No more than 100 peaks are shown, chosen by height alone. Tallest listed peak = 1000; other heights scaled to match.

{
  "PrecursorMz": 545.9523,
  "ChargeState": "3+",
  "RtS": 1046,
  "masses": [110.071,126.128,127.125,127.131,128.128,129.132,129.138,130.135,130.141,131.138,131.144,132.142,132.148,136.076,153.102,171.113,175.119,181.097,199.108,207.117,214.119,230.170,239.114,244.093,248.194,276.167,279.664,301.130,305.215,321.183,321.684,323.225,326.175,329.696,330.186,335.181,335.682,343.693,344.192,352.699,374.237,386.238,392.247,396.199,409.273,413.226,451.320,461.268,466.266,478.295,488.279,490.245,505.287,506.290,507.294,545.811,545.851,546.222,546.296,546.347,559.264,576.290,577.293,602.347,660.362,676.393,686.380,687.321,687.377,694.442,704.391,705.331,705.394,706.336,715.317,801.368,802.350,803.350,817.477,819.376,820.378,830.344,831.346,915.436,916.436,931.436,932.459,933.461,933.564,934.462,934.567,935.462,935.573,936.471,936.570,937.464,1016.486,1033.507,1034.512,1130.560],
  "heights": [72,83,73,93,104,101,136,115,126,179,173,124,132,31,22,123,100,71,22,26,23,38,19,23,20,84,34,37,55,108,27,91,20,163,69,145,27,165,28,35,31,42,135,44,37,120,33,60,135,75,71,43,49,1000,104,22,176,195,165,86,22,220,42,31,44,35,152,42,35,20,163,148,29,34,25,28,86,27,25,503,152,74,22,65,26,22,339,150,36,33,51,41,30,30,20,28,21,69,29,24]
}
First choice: [TMTpro]-SNPTLNEYHTR
Posterior probability: 99%
Could also be: none in contention
Calculated mass: 1634.8337 Da; Precursor error: +0.8 ppm; Backbone bonds with an ion: 10 of 10; Protein match: Apolipoprotein A-I (Apoa1, Q00623); Location: 206-216; Protein's organism: Mus musculus; Neutral mass: 1634.835 Da; Order not shown by the fragments: none
Matched peaks: 175.119 -> y1; 276.167 -> y2; 413.226 -> y3; 207.117 -> y3²⁺; 576.290 -> y4; 705.331 -> y5; 819.376 -> y6; 932.459 -> y7; 1033.507 -> y8; 1130.560 -> y9; 392.247 -> b1; 506.290 -> b2; 704.391 -> b4; 817.477 -> b5; 396.199 -> y3-NH3; 559.264 -> y4-NH3; 687.321 -> y5-H2O; 801.368 -> y6-H2O; 802.350 -> y6-NH3; 915.436 -> y7-NH3; 1016.486 -> y8-NH3; 488.279 -> b2-H2O; 686.380 -> b4-H2O; 478.295 -> a2; 676.393 -> a4; 171.113 -> int(PT-CO); 181.097 -> int(PT-H2O); 199.108 -> int(PT); 239.114 -> int(HT); 244.093 -> int(NE); 301.130 -> int(YH); 110.071 -> imm H; 136.076 -> imm Y; 305.215 -> whole tag; 126.128 -> reporter; 127.125 -> reporter; 127.131 -> reporter; 128.128 -> reporter; 129.132 -> reporter; 129.138 -> reporter; 130.135 -> reporter; 130.141 -> reporter; 131.138 -> reporter; 131.144 -> reporter; 132.142 -> reporter; 132.148 -> reporter; 507.294 -> b2 13C; 577.293 -> y4 13C; 687.377 -> b4-H2O 13C; 705.394 -> b4 13C; 706.336 -> y5 13C; 803.350 -> y6-NH3 13C; 820.378 -> y6 13C; 916.436 -> y7-NH3 13C; 933.461 -> y7 13C; 934.462 -> y7 13C2; 1034.512 -> y8 13C

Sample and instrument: Origin (species): Mus musculus. Sample conditions: material: heart. The digestion used trypsin. The fragmentation method was HCD, and the measurements were made on Orbitrap Fusion Lumos.